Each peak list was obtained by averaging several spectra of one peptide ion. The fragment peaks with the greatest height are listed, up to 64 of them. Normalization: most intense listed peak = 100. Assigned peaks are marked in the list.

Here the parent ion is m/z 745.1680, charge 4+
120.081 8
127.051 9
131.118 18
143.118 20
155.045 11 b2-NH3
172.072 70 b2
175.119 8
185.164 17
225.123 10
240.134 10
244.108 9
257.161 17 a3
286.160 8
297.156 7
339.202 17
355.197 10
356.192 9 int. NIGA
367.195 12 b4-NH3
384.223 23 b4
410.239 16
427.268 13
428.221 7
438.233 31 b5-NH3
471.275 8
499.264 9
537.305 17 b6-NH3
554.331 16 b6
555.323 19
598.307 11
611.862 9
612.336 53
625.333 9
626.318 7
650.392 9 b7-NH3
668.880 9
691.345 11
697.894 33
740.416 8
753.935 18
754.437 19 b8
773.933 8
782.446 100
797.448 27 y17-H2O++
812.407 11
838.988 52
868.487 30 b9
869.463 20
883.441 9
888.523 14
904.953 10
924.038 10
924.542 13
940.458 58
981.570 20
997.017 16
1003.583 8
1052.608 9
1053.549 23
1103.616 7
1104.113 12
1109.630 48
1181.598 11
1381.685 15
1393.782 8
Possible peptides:
1. GNLVAVISNGTAVLGLGNIGALAGKPVMEGKG - toss-up

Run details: This one is from Escherichia coli. How were the ions fragmented? By HCD.